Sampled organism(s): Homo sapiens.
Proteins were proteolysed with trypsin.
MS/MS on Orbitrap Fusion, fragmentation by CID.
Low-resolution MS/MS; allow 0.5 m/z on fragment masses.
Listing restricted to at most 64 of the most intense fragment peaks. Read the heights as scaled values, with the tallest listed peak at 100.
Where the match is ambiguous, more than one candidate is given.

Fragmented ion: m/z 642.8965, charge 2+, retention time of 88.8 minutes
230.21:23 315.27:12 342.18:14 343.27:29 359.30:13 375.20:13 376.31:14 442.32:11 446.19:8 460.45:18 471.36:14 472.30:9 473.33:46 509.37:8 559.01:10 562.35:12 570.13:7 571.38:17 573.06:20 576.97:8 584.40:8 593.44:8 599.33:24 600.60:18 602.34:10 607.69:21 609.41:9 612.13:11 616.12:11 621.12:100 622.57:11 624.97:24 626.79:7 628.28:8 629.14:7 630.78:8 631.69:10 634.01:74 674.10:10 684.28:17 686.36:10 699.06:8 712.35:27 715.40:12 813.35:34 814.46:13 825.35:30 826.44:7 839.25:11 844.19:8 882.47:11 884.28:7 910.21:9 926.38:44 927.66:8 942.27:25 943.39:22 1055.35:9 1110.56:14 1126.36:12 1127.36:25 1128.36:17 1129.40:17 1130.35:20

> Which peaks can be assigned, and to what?
- 359.30: y3+ +PSR
- 573.06: y5+ +LT
- 686.36: y6+ +L
- 942.27: y8+ +QQ
- 343.27: b1+ +(tmt)-L
- 471.36: b2+ +Q
- 599.33: b3+ +Q
- 712.35: b4+ +L
- 825.35: b5+ +L
- 926.38: b6+ +T
- 1110.56: b8+ +PS
- 315.27: a1+
- 571.38: a3+
- 634.01: prec-H2O++
- 826.44: b5+ M+1

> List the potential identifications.
(tmt)-LQQLLTPSR (prob. 0.99)

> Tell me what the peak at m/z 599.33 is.
Ion b3+ is the peak at m/z 599.33: the first 3 residues (LQQ), charge 1+.

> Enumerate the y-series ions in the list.
y3, y5, y6 and y8.